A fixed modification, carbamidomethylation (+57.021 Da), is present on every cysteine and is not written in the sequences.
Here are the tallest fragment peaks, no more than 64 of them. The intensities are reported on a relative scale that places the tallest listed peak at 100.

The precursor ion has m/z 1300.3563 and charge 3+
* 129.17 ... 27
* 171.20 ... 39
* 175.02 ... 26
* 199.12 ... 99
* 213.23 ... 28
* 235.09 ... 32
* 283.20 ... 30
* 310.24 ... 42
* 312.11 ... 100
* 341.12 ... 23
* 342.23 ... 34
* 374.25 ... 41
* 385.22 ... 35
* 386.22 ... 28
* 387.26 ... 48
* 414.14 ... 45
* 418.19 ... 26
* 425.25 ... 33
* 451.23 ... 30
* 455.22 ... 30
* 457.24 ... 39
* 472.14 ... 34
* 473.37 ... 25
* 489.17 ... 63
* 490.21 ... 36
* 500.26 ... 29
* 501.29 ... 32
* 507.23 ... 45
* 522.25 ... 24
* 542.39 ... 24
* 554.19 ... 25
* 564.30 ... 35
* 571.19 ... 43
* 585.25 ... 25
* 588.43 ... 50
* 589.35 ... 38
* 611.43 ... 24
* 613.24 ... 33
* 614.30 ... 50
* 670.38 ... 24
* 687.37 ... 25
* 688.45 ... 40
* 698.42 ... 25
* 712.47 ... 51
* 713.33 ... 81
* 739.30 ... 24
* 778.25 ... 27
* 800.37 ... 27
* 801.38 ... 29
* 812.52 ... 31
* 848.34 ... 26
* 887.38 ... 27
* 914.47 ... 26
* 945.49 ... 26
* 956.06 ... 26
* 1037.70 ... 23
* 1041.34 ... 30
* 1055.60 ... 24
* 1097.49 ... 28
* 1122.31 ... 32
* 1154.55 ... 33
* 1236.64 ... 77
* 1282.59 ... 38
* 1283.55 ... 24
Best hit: VVILGQDPYHGPGQAHGLAFSVRPGIAPPPSLVNM[Oxidation]YK - 90%
Mods: oxidation on M35
Formula: C179H276N48O48S
Error: +3.0 ppm
Bond coverage: 9 of 36
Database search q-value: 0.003
Neutral mass: 3898.047 Da
Residues whose order the peaks leave open: G5-Q6, D7-A19, F20-L32, Y36-K37
Fragment assignments:
* 129.17 ... 27 ?
* 171.20 ... 39 a2
* 175.02 ... 26 ?
* 199.12 ... 99 b2
* 213.23 ... 28 b4++
* 235.09 ... 32 ?
* 283.20 ... 30 ?
* 310.24 ... 42 y2
* 312.11 ... 100 b3
* 341.12 ... 23 ?
* 342.23 ... 34 ?
* 374.25 ... 41 ?
* 385.22 ... 35 ?
* 386.22 ... 28 ?
* 387.26 ... 48 ?
* 414.14 ... 45 ?
* 418.19 ... 26 ?
* 425.25 ... 33 b4
* 451.23 ... 30 ?
* 455.22 ... 30 ?
* 457.24 ... 39 y3
* 472.14 ... 34 ?
* 473.37 ... 25 ?
* 489.17 ... 63 ?
* 490.21 ... 36 ?
* 500.26 ... 29 ?
* 501.29 ... 32 ?
* 507.23 ... 45 ?
* 522.25 ... 24 ?
* 542.39 ... 24 ?
* 554.19 ... 25 y4-NH3
* 564.30 ... 35 ?
* 571.19 ... 43 y4
* 585.25 ... 25 ?
* 588.43 ... 50 ?
* 589.35 ... 38 ?
* 611.43 ... 24 ?
* 613.24 ... 33 ?
* 614.30 ... 50 ?
* 670.38 ... 24 y5
* 687.37 ... 25 ?
* 688.45 ... 40 ?
* 698.42 ... 25 ?
* 712.47 ... 51 ?
* 713.33 ... 81 ?
* 739.30 ... 24 ?
* 778.25 ... 27 ?
* 800.37 ... 27 ?
* 801.38 ... 29 ?
* 812.52 ... 31 ?
* 848.34 ... 26 ?
* 887.38 ... 27 ?
* 914.47 ... 26 ?
* 945.49 ... 26 ?
* 956.06 ... 26 b19++
* 1037.70 ... 23 ?
* 1041.34 ... 30 ?
* 1055.60 ... 24 ?
* 1097.49 ... 28 y31+++
* 1122.31 ... 32 ?
* 1154.55 ... 33 ?
* 1236.64 ... 77 ?
* 1282.59 ... 38 ?
* 1283.55 ... 24 ?

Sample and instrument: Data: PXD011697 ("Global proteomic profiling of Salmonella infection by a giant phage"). Species of origin: Salmonella phage SPN3US. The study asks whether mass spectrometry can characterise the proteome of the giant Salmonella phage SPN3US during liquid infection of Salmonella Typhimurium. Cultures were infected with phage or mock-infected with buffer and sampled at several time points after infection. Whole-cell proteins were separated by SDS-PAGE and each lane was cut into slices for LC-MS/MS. Peptides were generated by digestion with trypsin. Which instrument? Orbitrap Fusion Lumos. The fragment scans are low resolution (about ±0.5 m/z).